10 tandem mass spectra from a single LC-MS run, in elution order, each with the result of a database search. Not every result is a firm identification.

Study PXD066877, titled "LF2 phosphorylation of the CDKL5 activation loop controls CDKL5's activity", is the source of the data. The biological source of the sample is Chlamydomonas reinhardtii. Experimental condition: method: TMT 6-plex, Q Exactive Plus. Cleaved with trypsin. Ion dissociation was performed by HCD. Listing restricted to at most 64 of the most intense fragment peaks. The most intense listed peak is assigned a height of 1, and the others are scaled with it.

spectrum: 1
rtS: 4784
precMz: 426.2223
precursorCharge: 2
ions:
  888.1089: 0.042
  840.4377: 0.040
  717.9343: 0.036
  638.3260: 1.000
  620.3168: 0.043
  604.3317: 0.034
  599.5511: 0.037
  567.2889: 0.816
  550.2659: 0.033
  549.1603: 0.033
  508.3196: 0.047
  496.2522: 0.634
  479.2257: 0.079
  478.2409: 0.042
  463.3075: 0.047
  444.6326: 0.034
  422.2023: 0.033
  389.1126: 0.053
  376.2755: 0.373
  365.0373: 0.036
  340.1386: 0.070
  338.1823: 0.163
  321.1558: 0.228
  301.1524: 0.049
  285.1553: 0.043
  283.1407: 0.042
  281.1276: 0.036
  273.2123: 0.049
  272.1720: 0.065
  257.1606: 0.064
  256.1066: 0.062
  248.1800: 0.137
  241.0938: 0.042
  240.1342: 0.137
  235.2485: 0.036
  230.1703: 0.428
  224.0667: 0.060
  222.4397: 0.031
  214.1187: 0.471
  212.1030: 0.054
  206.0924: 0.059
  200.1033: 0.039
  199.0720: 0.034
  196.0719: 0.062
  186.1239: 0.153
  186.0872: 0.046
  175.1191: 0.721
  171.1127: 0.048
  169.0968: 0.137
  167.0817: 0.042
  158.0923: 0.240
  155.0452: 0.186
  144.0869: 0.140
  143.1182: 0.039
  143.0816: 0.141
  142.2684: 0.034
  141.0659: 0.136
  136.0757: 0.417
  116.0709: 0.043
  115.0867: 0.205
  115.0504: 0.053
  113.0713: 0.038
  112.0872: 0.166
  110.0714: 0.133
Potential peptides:
- GGVAAGTYR (very high)
Monoisotopic mass: 850.4297 Da | Mass error: +0.4 ppm | Intensity explained: 65% | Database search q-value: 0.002 | Taxon: Chlamydomonas reinhardtii
Explained peaks: y_1+ +R 175.1191, y_2+ +Y 338.1823, y_4+ +GT 496.2522, y_5+ +A 567.2889, y_6+ +A 638.3260, b_2+ +GG 115.0504, b_3+ +V 214.1187, b_4+ +A 285.1553, y_1-NH3+ 158.0923, y_2-NH3+ 321.1558, y_3-NH3+ 422.2023, y_4-H2O+ 478.2409, y_4-NH3+ 479.2257, y_5-NH3+ 550.2659, y_6-H2O+ 620.3168, a_3+ 186.1239, a_4+ 257.1606, AA-CO internal 115.0867, AA internal 143.0816, VA-CO internal 143.1182, VA internal 171.1127, AAG internal 200.1033, AAGT internal 301.1524, immonium R-NH3 112.0872, immonium Y 136.0757

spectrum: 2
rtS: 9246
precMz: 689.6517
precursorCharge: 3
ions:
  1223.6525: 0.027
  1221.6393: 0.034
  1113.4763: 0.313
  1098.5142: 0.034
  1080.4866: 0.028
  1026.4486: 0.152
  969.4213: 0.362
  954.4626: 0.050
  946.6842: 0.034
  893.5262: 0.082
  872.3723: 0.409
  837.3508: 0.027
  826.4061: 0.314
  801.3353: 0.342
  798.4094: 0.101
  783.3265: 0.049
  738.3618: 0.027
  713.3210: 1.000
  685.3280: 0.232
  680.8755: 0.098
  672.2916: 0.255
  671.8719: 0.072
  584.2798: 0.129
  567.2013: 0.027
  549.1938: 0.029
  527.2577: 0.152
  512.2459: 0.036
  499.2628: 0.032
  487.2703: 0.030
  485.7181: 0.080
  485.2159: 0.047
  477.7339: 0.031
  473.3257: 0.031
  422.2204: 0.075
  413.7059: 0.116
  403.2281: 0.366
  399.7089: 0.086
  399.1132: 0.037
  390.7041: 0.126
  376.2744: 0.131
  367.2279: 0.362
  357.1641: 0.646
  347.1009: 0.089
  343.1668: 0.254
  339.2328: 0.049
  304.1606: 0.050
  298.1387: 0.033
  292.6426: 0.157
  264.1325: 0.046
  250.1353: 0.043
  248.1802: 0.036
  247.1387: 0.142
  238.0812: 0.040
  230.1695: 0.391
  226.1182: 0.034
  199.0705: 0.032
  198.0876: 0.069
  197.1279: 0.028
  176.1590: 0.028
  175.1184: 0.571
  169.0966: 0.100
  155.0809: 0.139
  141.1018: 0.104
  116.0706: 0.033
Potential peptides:
- [TMT6plex]-HC[Carbamidomethyl]GELQSGPAEDGD[Dehydrated]VER (low)
- [TMT6plex]-HC[Carbamidomethyl]GELQSGPAED[Dehydrated]GDVER (low)
The site of the modification is ambiguous.
Taxon: Chlamydomonas reinhardtii
Explained peaks for the first candidate: y_1+ +R 175.1184, y_2+ +E 304.1606, y_3+ +V 403.2281, y_6+ +DGD[Dehydrated] 672.2916, y_7+ +E 801.3353, y_8+ +A 872.3723, y_9+ +P 969.4213, y_9++ 485.2159, y_10+ +G 1026.4486, y_11+ +S 1113.4763, b_1+ +[TMT6plex]-H 367.2279, b_2+ +C[Carbamidomethyl] 527.2577, b_2++ 264.1325, b_3+ +G 584.2798, b_3++ 292.6426, b_4+ +E 713.3210, b_4++ 357.1641, b_5+ +L 826.4061, b_5++ 413.7059, b_6+ +Q 954.4626, b_6++ 477.7339, b_8+ +SG 1098.5142, y_7-H2O+ 783.3265, b_7-H2O++ 512.2459, a_1+ 339.2328, a_2+ 499.2628, a_4+ 685.3280, a_5+ 798.4094, PA-CO internal 141.1018, GP internal 155.0809, PA internal 169.0966, GPA internal 226.1182, PAE internal 298.1387, C[Carbamidomethyl]GE internal 347.1009, EDGD[Dehydrated] internal 399.1132, PAEDGD[Dehydrated] internal 567.2013, whole tag 230.1695

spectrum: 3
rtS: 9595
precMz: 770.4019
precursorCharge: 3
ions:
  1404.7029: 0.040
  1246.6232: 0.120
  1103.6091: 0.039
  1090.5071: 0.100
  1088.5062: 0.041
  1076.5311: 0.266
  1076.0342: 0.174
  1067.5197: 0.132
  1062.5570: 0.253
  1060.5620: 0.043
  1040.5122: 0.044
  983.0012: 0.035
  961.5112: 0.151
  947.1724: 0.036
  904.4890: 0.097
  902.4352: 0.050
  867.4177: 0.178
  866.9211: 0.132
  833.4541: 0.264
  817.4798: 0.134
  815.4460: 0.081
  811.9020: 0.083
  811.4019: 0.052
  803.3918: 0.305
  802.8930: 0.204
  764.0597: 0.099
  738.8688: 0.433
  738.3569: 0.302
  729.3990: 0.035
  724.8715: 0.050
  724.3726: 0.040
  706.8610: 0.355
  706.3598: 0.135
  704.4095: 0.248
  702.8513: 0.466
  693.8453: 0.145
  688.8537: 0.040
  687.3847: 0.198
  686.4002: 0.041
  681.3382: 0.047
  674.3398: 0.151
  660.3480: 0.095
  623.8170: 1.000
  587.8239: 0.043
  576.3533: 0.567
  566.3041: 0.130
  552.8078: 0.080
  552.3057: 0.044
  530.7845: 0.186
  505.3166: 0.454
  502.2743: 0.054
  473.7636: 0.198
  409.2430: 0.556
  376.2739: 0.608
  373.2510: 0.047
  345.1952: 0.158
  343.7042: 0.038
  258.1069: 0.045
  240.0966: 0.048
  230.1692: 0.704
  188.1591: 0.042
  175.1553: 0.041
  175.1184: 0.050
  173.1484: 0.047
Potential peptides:
- [TMT6plex]-DK[TMT6plex]DEGGADTGAEQAEK[TMT6plex] at M+1 (very high)
Monoisotopic mass: 2307.1799 Da | Intensity explained: 74% | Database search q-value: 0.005 | Taxon: Chlamydomonas reinhardtii
Explained peaks: y_1+ +K[TMT6plex] 376.2739, y_2+ +E 505.3166, y_3+ +A 576.3533, y_4+ +Q 704.4095, y_5+ +E 833.4541, y_6+ +A 904.4890, y_7+ +G 961.5112, y_8+ +T 1062.5570, b_1+ +[TMT6plex]-D 345.1952, b_3+ +K[TMT6plex]D 817.4798, b_3++ 409.2430, b_4++ +E 473.7636, b_5++ +G 502.2743, b_6+ +G 1060.5620, b_6++ 530.7845, b_7++ +A 566.3041, b_8+ +D 1246.6232, b_8++ 623.8170, b_9++ +T 674.3398, b_10+ +G 1404.7029, b_10++ 702.8513, b_12++ +AE 802.8930, b_13++ +Q 866.9211, b_14++ +A 902.4352, y_4-H2O+ 686.4002, y_4-NH3+ 687.3847, y_4-H2O++ 343.7042, y_5-H2O+ 815.4460, b_10-H2O++ 693.8453, prec-H2O+++ 764.0597, EQ-H2O internal 240.0966, EQ internal 258.1069, whole tag 230.1692, b_12++ isotope 803.3918, b_13++ isotope 867.4177

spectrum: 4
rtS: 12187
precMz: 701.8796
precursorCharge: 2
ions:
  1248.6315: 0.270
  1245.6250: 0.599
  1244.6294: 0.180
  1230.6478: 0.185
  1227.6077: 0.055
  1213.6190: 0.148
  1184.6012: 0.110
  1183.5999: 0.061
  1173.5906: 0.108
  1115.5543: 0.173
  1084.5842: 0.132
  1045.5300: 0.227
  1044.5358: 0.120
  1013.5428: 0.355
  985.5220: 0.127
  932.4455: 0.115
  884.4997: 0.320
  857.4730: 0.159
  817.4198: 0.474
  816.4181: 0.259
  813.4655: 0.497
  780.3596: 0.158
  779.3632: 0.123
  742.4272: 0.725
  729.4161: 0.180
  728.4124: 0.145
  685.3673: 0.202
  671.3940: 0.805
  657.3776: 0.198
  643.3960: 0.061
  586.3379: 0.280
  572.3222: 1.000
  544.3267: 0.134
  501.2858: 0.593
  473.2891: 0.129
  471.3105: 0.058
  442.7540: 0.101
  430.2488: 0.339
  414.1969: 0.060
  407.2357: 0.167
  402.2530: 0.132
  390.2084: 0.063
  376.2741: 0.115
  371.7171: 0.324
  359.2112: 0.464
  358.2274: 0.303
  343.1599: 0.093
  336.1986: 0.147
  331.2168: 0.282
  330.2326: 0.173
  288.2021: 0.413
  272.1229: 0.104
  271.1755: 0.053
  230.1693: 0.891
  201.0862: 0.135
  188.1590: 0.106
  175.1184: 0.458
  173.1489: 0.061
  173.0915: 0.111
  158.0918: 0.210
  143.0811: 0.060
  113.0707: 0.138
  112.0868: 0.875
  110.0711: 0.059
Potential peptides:
- [TMT6plex]-QLDAAQEELR at M+1 (very high)
Monoisotopic mass: 1400.7462 Da | Intensity explained: 33% | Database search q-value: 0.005
Explained peaks: y_1+ +R 175.1184, y_2+ +L 288.2021, y_7+ 816.4181, y_9+ +LD 1044.5358, b_1+ +[TMT6plex]-Q 358.2274, b_2+ +L 471.3105, b_3+ +D 586.3379, b_4+ +A 657.3776, b_5+ +A 728.4124, y_1-NH3+ 158.0918, y_2-NH3+ 271.1755, a_1+ 330.2326, immonium R-NH3 112.0868, whole tag 230.1693, b_5+ isotope 729.4161, y_7+ isotope 817.4198, y_9+ isotope 1045.5300

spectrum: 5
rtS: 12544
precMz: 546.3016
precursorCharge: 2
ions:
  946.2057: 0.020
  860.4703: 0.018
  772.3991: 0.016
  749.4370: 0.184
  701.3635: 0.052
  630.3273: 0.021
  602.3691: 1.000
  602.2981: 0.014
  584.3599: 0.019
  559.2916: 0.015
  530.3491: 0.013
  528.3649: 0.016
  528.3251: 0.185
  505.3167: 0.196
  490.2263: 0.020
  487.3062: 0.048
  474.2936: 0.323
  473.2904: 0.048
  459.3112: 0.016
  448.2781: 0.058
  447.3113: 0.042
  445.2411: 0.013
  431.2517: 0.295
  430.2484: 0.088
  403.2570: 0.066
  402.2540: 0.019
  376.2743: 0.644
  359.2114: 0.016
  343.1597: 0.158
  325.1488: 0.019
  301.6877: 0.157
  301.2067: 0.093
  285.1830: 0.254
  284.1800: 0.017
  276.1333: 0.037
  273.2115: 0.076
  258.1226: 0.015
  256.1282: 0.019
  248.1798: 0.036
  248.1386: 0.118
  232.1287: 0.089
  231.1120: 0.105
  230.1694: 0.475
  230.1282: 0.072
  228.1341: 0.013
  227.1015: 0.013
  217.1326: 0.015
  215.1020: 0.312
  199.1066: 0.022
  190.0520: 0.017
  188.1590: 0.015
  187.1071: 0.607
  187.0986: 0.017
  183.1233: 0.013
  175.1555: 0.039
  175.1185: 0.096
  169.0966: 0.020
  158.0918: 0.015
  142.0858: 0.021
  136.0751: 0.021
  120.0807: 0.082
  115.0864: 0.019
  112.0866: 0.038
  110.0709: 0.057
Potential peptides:
- DVQFPEK[TMT6plex] (very high)
Monoisotopic mass: 1090.5862 Da | Mass error: +2.3 ppm | Intensity explained: 61% | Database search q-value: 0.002
Explained peaks: y_1+ +K[TMT6plex] 376.2743, y_2+ +E 505.3167, y_3+ +P 602.3691, y_4+ +F 749.4370, b_2+ +DV 215.1020, b_3+ +Q 343.1597, b_4+ +F 490.2263, y_2-H2O+ 487.3062, y_3-H2O+ 584.3599, y_5-NH3+ 860.4703, y_5-H2O++ 430.2484, b_3-H2O+ 325.1488, a_2+ 187.1071, PE-CO internal 199.1066, PE internal 227.1015, VQ internal 228.1341, QF-CO internal 248.1386, QF internal 276.1333, immonium F 120.0807, whole tag 230.1694

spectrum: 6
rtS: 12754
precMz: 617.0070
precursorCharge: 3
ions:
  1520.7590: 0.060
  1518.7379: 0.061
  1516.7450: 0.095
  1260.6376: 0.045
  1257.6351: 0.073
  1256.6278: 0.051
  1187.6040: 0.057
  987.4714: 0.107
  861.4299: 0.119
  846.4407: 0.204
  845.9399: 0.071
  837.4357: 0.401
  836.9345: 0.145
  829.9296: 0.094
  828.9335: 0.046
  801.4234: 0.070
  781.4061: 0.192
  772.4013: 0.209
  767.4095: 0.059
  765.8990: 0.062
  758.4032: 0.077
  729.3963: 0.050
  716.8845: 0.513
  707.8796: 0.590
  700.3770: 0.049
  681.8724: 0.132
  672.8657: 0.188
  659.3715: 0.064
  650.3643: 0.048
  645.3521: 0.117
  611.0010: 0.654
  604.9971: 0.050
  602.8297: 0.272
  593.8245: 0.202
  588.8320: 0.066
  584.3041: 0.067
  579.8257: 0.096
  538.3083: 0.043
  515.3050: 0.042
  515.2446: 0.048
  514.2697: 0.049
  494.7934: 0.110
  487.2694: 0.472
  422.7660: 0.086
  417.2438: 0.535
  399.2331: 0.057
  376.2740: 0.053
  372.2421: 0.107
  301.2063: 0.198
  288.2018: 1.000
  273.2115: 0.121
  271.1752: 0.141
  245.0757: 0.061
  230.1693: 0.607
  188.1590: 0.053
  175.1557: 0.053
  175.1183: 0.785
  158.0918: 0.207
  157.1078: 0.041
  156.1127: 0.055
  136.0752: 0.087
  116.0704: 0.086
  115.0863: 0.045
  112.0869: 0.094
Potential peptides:
- [TMT6plex]-ADAEGVK[TMT6plex]AAADESR at M+1 (very low)
- [TMT6plex]-AAVRRLEGDM[Oxidation]SELR at M+1 (very low)
More than one peptide fits the precursor and some of the fragments.
Explained peaks for the first candidate: y_1+ +R 175.1183, y_12++ 716.8845, b_1+ +[TMT6plex]-A 301.2063, b_3+ +DA 487.2694, b_6+ +EGV 772.4013, b_11++ 729.3963, b_13++ +ES 837.4357, y_1-H2O+ 157.1078, y_1-NH3+ 158.0918, y_12-H2O++ 707.8796, a_1+ 273.2115, DE internal 245.0757, immonium R-NH3 112.0869, whole tag 230.1693

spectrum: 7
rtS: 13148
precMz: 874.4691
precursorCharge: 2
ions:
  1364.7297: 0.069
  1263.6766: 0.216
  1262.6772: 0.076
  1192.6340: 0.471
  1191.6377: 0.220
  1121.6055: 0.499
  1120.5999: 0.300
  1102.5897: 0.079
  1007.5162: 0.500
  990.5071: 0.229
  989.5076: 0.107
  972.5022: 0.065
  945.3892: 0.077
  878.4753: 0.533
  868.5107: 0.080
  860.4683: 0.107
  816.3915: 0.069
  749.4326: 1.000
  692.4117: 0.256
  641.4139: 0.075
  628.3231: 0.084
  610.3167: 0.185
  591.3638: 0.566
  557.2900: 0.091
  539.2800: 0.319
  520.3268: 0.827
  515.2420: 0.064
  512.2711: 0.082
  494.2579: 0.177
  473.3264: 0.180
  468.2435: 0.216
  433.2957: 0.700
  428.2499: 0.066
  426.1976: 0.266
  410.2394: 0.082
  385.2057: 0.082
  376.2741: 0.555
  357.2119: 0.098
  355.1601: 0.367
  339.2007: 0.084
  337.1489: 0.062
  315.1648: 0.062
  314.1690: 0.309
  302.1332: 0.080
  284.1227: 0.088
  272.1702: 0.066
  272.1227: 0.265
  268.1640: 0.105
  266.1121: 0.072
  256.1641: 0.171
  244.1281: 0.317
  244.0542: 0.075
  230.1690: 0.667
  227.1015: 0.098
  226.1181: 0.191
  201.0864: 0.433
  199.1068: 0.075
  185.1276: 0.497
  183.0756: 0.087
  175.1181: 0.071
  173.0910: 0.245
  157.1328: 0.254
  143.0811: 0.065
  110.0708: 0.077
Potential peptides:
- LAEATAALEEGTASGK[TMT6plex] (very high)
Monoisotopic mass: 1746.9202 Da | Mass error: +1.9 ppm | Intensity explained: 73% | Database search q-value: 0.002
Explained peaks: y_1+ +K[TMT6plex] 376.2741, y_2+ +G 433.2957, y_3+ +S 520.3268, y_4+ +A 591.3638, y_5+ +T 692.4117, y_6+ +G 749.4326, y_7+ +E 878.4753, y_8+ +E 1007.5162, y_9+ +L 1120.5999, y_10+ +A 1191.6377, y_11+ +A 1262.6772, b_2+ +LA 185.1276, b_3+ +E 314.1690, b_4+ +A 385.2057, b_6+ +TA 557.2900, b_7+ +A 628.3231, y_7-H2O+ 860.4683, y_8-H2O+ 989.5076, y_9-H2O+ 1102.5897, b_5-H2O+ 468.2435, b_6-H2O+ 539.2800, b_7-H2O+ 610.3167, a_2+ 157.1328, a_4+ 357.2119, AA internal 143.0811, AT internal 173.0910, AE-H2O internal 183.0756, AE internal 201.0864, ATA-H2O internal 226.1181, ATA internal 244.1281, AAL internal 256.1641, AEA internal 272.1227, EAT-H2O internal 284.1227, EAT internal 302.1332, ATAA internal 315.1648, whole tag 230.1690

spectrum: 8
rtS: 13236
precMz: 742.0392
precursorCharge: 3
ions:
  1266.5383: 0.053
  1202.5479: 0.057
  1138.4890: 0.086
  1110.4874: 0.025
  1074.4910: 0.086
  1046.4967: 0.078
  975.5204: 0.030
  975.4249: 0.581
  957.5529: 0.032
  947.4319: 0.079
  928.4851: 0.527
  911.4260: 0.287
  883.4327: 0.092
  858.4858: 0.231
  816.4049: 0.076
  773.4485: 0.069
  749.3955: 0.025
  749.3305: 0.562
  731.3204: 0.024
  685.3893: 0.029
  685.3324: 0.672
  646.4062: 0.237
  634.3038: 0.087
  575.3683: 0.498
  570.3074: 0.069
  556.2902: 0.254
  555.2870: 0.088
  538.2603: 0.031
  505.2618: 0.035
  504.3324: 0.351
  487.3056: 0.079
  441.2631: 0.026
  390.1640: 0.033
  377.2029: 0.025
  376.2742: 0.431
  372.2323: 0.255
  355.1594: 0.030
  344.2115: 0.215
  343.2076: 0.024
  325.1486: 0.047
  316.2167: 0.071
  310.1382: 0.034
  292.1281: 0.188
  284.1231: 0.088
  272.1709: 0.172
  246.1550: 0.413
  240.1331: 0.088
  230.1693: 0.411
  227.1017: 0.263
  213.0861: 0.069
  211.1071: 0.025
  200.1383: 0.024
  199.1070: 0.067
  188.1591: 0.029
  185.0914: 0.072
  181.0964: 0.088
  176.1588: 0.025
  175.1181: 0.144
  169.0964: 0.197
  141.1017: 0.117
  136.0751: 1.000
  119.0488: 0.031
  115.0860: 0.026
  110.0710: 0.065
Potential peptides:
- [TMT6plex]-M[Oxidation]QEDPEYQVDPAAQK[TMT6plex] at M+1 (very high)
Monoisotopic mass: 2222.0931 Da | Intensity explained: 73% | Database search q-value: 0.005 | Taxon: Chlamydomonas reinhardtii
Explained peaks: y_1+ +K[TMT6plex] 376.2742, y_2+ +Q 504.3324, y_3+ +A 575.3683, y_4+ +A 646.4062, y_5++ +P 372.2323, y_6+ +D 858.4858, y_7+ +V 957.5529, b_1+ +[TMT6plex]-M[Oxidation] 377.2029, b_2+ +Q 505.2618, b_3+ +E 634.3038, b_4+ +D 749.3305, b_6+ +PE 975.4249, b_7+ +Y 1138.4890, b_8+ +Q 1266.5383, y_2-NH3+ 487.3056, b_2-CH4SO+ 441.2631, b_3-CH4SO+ 570.3074, b_4-CH4SO+ 685.3324, b_4-H2O+ 731.3204, b_6-CH4SO+ 911.4260, b_7-CH4SO+ 1074.4910, b_8-CH4SO+ 1202.5479, a_6+ 947.4319, a_7+ 1110.4874, PA-CO internal 141.1017, PA internal 169.0964, DP-CO internal 185.0914, PE-CO internal 199.1070, DP internal 213.0861, PE internal 227.1017, PAA internal 240.1331, DPA internal 284.1231, YQ internal 292.1281, DPAA internal 355.1594, PEY internal 390.1640, immonium Y 136.0751, whole tag 230.1693

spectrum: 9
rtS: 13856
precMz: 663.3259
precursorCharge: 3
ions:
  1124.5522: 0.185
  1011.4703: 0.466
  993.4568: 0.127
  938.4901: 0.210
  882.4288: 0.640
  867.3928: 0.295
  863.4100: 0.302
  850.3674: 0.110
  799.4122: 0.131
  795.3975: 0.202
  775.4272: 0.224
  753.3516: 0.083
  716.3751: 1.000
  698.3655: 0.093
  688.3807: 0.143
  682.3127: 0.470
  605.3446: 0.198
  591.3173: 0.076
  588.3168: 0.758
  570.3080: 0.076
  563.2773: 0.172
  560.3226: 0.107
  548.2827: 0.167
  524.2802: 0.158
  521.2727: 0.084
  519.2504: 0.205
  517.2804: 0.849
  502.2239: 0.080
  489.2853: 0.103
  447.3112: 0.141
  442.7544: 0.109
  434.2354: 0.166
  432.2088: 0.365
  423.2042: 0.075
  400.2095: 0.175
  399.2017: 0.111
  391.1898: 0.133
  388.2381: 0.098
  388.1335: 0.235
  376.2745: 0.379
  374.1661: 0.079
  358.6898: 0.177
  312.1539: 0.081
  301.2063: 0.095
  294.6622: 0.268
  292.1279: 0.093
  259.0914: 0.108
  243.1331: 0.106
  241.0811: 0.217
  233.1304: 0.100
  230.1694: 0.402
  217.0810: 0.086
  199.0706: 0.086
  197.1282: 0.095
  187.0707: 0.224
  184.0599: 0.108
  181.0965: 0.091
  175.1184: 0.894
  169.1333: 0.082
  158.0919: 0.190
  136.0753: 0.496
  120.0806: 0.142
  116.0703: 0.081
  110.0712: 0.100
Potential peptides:
- [TMT6plex]-ASEAQM[Oxidation]LESLYQSER at M+1 (very high)
Monoisotopic mass: 1985.9567 Da | Intensity explained: 62% | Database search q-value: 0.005 | Taxon: Chlamydomonas reinhardtii
Explained peaks: y_1+ +R 175.1184, y_3+ +SE 391.1898, y_4+ +Q 519.2504, y_5+ +Y 682.3127, y_6+ +L 795.3975, y_7+ +S 882.4288, y_8+ +E 1011.4703, y_9+ +L 1124.5522, b_1+ +[TMT6plex]-A 301.2063, b_2+ +S 388.2381, b_3+ +E 517.2804, b_4+ +A 588.3168, b_5+ +Q 716.3751, b_6+ +M[Oxidation] 863.4100, y_1-NH3+ 158.0919, y_3-NH3+ 374.1661, y_4-NH3+ 502.2239, y_8-H2O+ 993.4568, b_4-H2O+ 570.3080, b_5-H2O+ 698.3655, b_6-CH4SO+ 799.4122, a_3+ 489.2853, a_4+ 560.3226, a_5+ 688.3807, SE-H2O internal 199.0706, SE internal 217.0810, LE internal 243.1331, YQ internal 292.1279, immonium Y 136.0753, whole tag 230.1694

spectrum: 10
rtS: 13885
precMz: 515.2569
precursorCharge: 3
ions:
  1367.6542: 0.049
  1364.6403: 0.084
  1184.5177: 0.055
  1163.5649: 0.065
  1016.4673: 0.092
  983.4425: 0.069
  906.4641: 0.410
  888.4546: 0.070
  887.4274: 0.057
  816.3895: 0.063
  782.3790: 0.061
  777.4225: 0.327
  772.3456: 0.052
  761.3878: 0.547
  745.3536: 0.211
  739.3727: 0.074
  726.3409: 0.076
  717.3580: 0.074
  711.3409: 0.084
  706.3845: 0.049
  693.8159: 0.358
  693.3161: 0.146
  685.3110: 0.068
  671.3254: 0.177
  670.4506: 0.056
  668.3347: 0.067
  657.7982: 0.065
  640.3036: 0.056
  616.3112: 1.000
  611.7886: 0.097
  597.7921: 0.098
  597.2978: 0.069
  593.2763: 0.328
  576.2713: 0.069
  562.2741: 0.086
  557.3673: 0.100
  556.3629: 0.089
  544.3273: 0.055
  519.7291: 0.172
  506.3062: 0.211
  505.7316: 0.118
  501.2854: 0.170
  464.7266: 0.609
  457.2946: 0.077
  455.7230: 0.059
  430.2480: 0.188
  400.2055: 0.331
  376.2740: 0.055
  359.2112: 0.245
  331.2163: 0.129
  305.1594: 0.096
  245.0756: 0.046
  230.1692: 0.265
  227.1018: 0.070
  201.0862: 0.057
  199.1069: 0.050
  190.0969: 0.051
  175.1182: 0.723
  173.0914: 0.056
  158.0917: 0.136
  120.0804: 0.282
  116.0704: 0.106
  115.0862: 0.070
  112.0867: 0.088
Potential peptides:
- [TMT6plex]-EAADEAAELAFR and a sodium ion in place of a proton (+21.982 Da), position not fixed by the fragments (high)
Taxon: Chlamydomonas reinhardtii
Explained peaks: y_1+ +R 175.1182, y_4+ +LAF 506.3062, y_7++ +AAE[Cation:Na] 400.2055, y_8++ +E 464.7266, y_11++ +AAD 593.2763, b_1+ +[TMT6plex]-E 359.2112, b_2+ +A 430.2480, b_3+ +A 501.2854, b_4+ +D 616.3112, b_5+ +E 745.3536, b_6+ +A 816.3895, b_7+ +A 887.4274, y_1-NH3+ 158.0917, y_2-NH3+ 305.1594, y_5-NH3+ 640.3036, y_6-NH3+ 711.3409, y_7-NH3+ 782.3790, y_8-H2O++ 455.7230, a_1+ 331.2163, a_5+ 717.3580, EA-CO internal 173.0914, EA internal 201.0862, DE internal 245.0756, immonium R-NH3 112.0867, immonium F 120.0804, whole tag 230.1692